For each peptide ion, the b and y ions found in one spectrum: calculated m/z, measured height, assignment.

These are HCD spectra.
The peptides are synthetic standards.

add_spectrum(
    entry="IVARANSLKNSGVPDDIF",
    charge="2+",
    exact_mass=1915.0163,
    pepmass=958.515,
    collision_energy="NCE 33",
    peakList=[(166.086, 37, "y1"), (213.160, 69, "b2"), (279.170, 32, "y2"), (284.197, 19, "b3"), (440.298, 87, "b4"), (477.298, 18, "b9++"), (511.335, 42, "b5"), (534.320, 56, "b10++"), (577.836, 41, "b11++"), (606.277, 705, "y5"), (625.378, 128, "b6"), (655.881, 106, "b13++"), (704.407, 28, "b14++"), (705.345, 54, "y6"), (712.410, 131, "b7"), (761.920, 104, "b15++"), (819.434, 392, "b16++"), (825.494, 447, "b8"), (875.976, 66, "b17++"), (953.589, 297, "b9"), (1067.632, 149, "b10"), (1091.537, 28, "y10"), (1154.664, 55, "b11"), (1211.686, 190, "b12"), (1310.754, 999, "b13")]
)

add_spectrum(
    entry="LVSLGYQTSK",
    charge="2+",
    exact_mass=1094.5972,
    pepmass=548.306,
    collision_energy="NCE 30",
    peakList=[(147.113, 69, "y1"), (213.160, 326, "b2"), (234.145, 23, "y2"), (300.192, 95, "b3"), (335.193, 67, "y3"), (398.714, 22, "y7++"), (442.230, 12, "y8++"), (463.251, 47, "y4"), (491.764, 15, "y9++"), (626.314, 78, "y5"), (683.336, 396, "y6"), (796.420, 122, "y7"), (883.452, 999, "y8"), (982.520, 59, "y9")]
)

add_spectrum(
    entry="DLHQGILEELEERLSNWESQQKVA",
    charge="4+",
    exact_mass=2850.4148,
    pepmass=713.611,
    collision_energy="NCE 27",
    peakList=[(189.123, 247, "y2"), (229.118, 203, "b2"), (445.277, 185, "y4"), (660.367, 765, "y6"), (664.341, 536, "b6"), (777.425, 335, "b7"), (787.900, 294, "y13++"), (838.436, 245, "b14++"), (852.421, 421, "y14++"), (881.952, 210, "b15++"), (908.963, 287, "y15++"), (921.463, 240, "b23+++"), (938.974, 999, "b16++"), (973.484, 210, "y16++"), (1032.013, 313, "b17++"), (1035.510, 321, "b9"), (1096.535, 234, "b18++"), (1268.109, 189, "b21++")]
)

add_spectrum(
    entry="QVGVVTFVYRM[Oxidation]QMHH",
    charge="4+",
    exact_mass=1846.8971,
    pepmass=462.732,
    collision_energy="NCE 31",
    peakList=[(156.077, 999, "y1"), (228.134, 93, "b2"), (285.156, 95, "b3"), (293.136, 51, "y2"), (350.139, 14, "y5++"), (373.173, 18, "y8+++"), (384.224, 248, "b4"), (483.293, 119, "b5"), (509.721, 409, "y7++"), (559.255, 544, "y8++"), (584.340, 41, "b6"), (632.789, 386, "y9++"), (683.313, 172, "y10++"), (732.847, 36, "y11++")]
)

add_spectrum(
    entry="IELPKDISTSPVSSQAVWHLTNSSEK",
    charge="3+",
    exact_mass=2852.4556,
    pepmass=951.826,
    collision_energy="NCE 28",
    peakList=[(147.113, 192, "y1"), (243.134, 999, "b2"), (356.218, 210, "b3"), (458.230, 233, "y8++"), (551.270, 246, "y9++"), (564.262, 218, "y5"), (636.323, 163, "y11++"), (665.310, 483, "y6"), (778.394, 358, "y7"), (787.384, 207, "y14++"), (827.438, 279, "b16++"), (885.444, 385, "y16++"), (915.453, 560, "y8"), (928.961, 203, "y17++"), (1023.000, 599, "y19++"), (1038.542, 143, "b19++"), (1079.542, 222, "y20++"), (1084.589, 195, "b10"), (1101.532, 895, "y9"), (1137.056, 401, "y21++"), (1145.608, 146, "b21++"), (1200.601, 275, "y10"), (1249.630, 606, "y23++"), (1271.638, 274, "y11"), (1306.172, 185, "y24++")]
)

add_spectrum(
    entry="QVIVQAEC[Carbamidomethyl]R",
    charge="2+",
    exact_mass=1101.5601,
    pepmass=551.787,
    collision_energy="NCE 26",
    peakList=[(175.119, 38, "y1"), (228.134, 577, "b2"), (332.148, 69, "y5++"), (335.150, 186, "y2"), (341.218, 255, "b3"), (381.682, 189, "y6++"), (438.224, 70, "y7++"), (440.287, 68, "b4"), (464.192, 187, "y3"), (487.758, 11, "y8++"), (535.229, 701, "y4"), (568.345, 16, "b5"), (639.382, 7, "b6"), (663.288, 999, "y5"), (762.356, 788, "y6"), (768.425, 2, "b7"), (875.440, 947, "y7"), (974.509, 35, "y8")]
)

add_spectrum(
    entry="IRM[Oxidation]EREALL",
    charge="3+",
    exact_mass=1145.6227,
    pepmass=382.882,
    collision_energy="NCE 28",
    peakList=[(132.102, 446, "y1"), (245.186, 15, "y2"), (270.192, 12, "b2"), (351.689, 49, "b5++"), (416.211, 311, "b6++"), (451.729, 999, "b7++"), (508.271, 788, "b8++"), (546.270, 12, "b4"), (902.451, 16, "b7")]
)

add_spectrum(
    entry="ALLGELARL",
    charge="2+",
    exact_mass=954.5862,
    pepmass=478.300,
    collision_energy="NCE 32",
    peakList=[(132.102, 4, "y1"), (185.128, 309, "b2"), (288.203, 27, "y2"), (298.213, 19, "b3"), (355.234, 7, "b4"), (359.240, 84, "y3"), (386.240, 18, "y7++"), (412.753, 2, "b8++"), (442.782, 2, "y8++"), (472.324, 167, "y4"), (484.277, 10, "b5"), (601.367, 136, "y5"), (658.388, 999, "y6"), (771.472, 706, "y7"), (824.499, 3, "b8"), (884.556, 11, "y8")]
)

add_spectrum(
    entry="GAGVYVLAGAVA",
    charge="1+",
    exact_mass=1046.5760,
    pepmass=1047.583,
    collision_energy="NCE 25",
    peakList=[(285.156, 37, "b4"), (448.219, 91, "b5"), (501.303, 93, "y6"), (547.287, 220, "b6"), (600.372, 37, "y7"), (660.372, 345, "b7"), (731.409, 490, "b8"), (788.430, 279, "b9"), (859.467, 999, "b10"), (958.536, 612, "b11")]
)